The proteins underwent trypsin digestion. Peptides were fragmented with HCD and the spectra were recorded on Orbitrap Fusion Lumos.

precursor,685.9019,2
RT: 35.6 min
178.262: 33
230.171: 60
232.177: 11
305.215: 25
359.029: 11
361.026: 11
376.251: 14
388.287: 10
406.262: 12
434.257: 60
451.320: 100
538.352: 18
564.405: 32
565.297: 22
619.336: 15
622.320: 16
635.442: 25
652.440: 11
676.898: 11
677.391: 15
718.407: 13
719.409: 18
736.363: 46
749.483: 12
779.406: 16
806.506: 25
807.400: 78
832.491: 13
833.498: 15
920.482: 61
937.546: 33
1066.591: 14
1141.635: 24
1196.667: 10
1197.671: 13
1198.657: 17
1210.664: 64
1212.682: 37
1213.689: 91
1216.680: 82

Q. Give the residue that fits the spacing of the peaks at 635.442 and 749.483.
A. Taking the difference yields 114.041, in agreement with asparagine (N), residue mass 114.043.

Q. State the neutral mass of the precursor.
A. With 1.00728 as the proton mass, (m/z − 1.00728) × 2 = 1369.789 Da.

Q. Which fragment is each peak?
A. 451.320 = y1; 564.405 = y2; 635.442 = y3; 749.483 = y4; 806.506 = y5; 937.546 = y6; 434.257 = b1; 565.297 = b2; 622.320 = b3; 736.363 = b4; 807.400 = b5; 920.482 = b6; 406.262 = a1; 779.406 = a5; 676.898 = parent-H2O^2; 677.391 = parent-NH3^2; 305.215 = whole tag

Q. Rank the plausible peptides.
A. [TMTpro]-EMGNAIK[TMTpro]
Match confidence: very strong
Other candidates: nothing close

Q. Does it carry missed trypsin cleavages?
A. No site was missed.

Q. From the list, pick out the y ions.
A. y1, y2, y3, y4, y5 and y6.